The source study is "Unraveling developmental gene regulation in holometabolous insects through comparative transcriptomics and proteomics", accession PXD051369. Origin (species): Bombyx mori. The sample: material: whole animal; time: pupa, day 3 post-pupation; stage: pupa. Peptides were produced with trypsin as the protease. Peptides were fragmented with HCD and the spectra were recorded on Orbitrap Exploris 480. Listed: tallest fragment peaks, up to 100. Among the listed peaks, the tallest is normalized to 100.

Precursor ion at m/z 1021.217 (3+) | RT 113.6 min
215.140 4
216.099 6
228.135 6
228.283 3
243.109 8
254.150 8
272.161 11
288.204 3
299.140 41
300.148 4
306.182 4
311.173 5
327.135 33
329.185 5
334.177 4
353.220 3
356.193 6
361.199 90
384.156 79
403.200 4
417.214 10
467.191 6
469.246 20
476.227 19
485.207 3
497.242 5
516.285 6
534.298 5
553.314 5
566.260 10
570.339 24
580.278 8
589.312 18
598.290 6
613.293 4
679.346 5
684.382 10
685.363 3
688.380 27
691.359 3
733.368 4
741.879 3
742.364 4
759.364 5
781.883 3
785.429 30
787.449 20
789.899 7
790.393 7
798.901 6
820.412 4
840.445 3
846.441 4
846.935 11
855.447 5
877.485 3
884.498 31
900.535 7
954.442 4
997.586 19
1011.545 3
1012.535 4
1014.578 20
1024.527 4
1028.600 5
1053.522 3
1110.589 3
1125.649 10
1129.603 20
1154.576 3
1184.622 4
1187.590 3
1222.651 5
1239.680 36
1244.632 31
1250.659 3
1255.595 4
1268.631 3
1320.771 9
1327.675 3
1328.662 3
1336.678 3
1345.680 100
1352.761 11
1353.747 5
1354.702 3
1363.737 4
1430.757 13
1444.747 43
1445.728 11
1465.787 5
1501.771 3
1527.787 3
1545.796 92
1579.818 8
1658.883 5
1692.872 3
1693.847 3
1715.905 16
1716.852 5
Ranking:
- QSLGPFFGHVGQNLNLINQLVTNPGQLR: 90%
PTMs: none
Elemental formula: C137H217N41O39
Bonds covered: 13 of 27
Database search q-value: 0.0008
Neutral mass: 3060.629 Da
Stretches of unproven order: Q1-S2, G4-L14, P24-Q26, L27-R28
Interpreted peaks: 216.099 [b(2)] | 288.204 [y(2)] | 311.173 [b(3)-H2O] | 329.185 [b(3)] | 334.177 [y(6)-NH3^2] | 356.193 [int QNL] | 553.314 [y(5)-NH3] | 570.339 [y(5)] | 613.293 [b(6)-NH3] | 684.382 [y(6)] | 733.368 [b(14)-NH3^2] | 741.879 [b(14)^2] | 785.429 [y(7)] | 789.899 [b(15)-H2O^2] | 790.393 [b(15)-NH3^2] | 798.901 [b(15)^2] | 846.441 [b(16)-H2O^2] | 846.935 [b(16)-NH3^2] | 855.447 [b(16)^2] | 884.498 [y(8)] | 954.442 [b(9)-NH3] | 997.586 [y(9)] | 1024.527 [b(19)-NH3^2] | 1053.522 [b(10)-NH3] | 1125.649 [y(10)] | 1222.651 [y(11)-NH3] | 1239.680 [y(11)] | 1352.761 [y(12)] | 1692.872 [b(16)-NH3]
Further peaks fit a co-eluting peptide: YYGITVTDDNLVVIDWR (2+), giving 327.135 [b(2)] | 361.199 [y(2)] | 384.156 [b(3)] | 476.227 [y(3)] | 497.242 [b(4)] | 589.312 [y(4)] | 598.290 [b(5)] | 688.380 [y(5)] | 787.449 [y(6)] | 900.535 [y(7)] | 1014.578 [y(8)] | 1129.603 [y(9)] | 1244.632 [y(10)] | 1255.595 [b(11)] | 1345.680 [y(11)] | 1444.747 [y(12)] | 1545.796 [y(13)] | 1658.883 [y(14)] | 1715.905 [y(15)]